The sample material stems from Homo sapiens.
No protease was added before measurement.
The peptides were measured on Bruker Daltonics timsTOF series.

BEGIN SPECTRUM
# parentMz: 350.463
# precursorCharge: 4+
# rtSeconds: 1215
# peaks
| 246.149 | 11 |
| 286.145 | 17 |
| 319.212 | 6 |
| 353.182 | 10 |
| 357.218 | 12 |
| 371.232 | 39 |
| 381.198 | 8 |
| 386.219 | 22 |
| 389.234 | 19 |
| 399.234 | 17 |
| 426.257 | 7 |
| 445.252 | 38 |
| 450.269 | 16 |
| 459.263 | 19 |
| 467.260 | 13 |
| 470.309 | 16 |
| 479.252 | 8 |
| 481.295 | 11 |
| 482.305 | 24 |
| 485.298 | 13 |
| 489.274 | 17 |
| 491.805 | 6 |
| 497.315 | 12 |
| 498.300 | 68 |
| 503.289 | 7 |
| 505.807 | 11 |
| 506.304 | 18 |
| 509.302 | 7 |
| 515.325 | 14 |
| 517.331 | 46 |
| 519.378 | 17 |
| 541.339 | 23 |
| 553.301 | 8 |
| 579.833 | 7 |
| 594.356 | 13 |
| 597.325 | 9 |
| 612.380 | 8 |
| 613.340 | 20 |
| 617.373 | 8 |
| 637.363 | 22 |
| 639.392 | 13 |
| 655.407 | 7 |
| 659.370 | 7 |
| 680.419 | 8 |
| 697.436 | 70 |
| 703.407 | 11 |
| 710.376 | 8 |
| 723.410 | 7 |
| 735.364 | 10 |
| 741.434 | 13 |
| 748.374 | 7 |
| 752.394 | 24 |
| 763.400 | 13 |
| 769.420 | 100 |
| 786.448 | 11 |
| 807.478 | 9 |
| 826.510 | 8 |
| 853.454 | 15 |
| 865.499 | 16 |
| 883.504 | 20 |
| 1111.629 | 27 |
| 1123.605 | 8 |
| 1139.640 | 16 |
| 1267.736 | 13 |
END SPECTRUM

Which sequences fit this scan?
REIVRDIKEKL
Match confidence: very high
Could also be: nothing close

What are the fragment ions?
b6 769.420
b4 498.300
y4 517.331
a3 371.232
b6-NH3 752.394
b5-NH3 637.363
y10-NH3^2 613.340
y7-H2O 883.504
y3 389.234
b3 399.234
b2 286.145
b9 1139.640
a4 470.309
b7-NH3 865.499
a6 741.434
b10 1267.736
b8^2 505.807
y8-H2O^2 491.805

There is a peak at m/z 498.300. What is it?
Ion b4 is the peak at m/z 498.300: the first 4 residues (REIV), charge 1+.

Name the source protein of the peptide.
Actin, cytoplasmic 2 (ACTG1, P63261), residues 206 to 216 (not unique: other genes encoding it, 9).

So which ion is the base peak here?
You are looking at b6 at m/z 769.420, which corresponds to the first 6 residues (REIVRD), charge 1+.